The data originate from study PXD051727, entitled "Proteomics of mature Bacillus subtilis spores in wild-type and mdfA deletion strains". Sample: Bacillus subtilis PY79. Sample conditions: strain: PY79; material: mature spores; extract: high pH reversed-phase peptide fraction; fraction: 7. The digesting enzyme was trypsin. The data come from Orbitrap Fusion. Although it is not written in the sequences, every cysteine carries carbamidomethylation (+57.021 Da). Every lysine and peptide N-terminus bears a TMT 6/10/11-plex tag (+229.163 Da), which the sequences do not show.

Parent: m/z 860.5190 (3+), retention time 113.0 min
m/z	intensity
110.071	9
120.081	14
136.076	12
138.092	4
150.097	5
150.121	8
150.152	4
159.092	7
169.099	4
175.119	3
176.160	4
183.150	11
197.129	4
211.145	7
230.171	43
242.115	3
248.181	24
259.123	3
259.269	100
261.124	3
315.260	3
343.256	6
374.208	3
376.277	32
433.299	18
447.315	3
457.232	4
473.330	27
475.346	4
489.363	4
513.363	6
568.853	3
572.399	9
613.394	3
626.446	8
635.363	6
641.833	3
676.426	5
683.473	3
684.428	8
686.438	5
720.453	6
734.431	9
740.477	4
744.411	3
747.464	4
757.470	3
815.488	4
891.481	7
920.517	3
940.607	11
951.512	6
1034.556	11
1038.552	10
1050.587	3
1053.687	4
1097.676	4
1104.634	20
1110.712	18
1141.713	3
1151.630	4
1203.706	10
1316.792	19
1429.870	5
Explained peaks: [(376.277, "y1 +K"), (475.346, "y2 +V"), (572.399, "y3 +P"), (686.438, "y4 +N"), (815.488, "y5 +E"), (343.256, "b1 +I"), (513.363, "b3 +GL"), (626.446, "b4 +I"), (940.607, "b8"), (1053.687, "b9 +L"), (1110.712, "b10 +G"), (315.260, "a1"), (230.171, "whole tag")]
Top hit: IGLILGSGLGILADEIENPVK, probability 0.99
PTMs: only the fixed ones
Explained intensity: 25%
Backbone bonds with an ion: 11 of 20
Protein: Purine nucleoside phosphorylase 1 (punA, P46354)
Residues: 22-42
Taxon: Bacillus subtilis
Precursor neutral mass: 2578.535 Da
Order not shown by the fragments: G2-L3, L5-G8, I11-I16